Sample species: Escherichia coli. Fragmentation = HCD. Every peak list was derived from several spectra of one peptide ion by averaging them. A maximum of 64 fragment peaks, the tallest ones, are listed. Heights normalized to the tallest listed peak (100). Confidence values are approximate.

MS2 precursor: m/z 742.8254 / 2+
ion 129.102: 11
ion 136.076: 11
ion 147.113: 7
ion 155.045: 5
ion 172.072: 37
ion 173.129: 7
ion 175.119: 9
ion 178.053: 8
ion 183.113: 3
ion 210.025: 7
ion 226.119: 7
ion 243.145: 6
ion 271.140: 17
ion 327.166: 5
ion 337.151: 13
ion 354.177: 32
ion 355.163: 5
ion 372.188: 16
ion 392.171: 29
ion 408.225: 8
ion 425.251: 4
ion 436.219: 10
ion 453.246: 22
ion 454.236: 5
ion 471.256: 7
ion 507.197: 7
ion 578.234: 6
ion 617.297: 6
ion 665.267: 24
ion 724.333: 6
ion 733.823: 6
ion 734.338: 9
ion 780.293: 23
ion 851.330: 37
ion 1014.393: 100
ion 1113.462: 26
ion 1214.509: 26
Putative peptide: GNVTVYADSADGC(+57.02)R
How sure: firm
Mods: carbamidomethylation on C13 | Chemical formula: C59H93N19O24S | Explained intensity: 80% | Bonds covered: 11 of 13 | Order not shown by the fragments: G1-N2, G12-C13
Annotated peaks: imm(Y) at 136.076, b_2-17 at 155.045, b_2 at 172.072, y_1 at 175.119, a_3 at 243.145, b_3 at 271.140, b_4-18 at 354.177, b_4-17 at 355.163, b_4 at 372.188, y_3 at 392.171, b_5-18 at 453.246, b_5 at 471.256, y_4 at 507.197, y_5 at 578.234, b_6-17 at 617.297, y_6 at 665.267, precursor-18^2 at 733.823, y_7 at 780.293, y_8 at 851.330, y_9 at 1014.393, y_10 at 1113.462, y_11 at 1214.509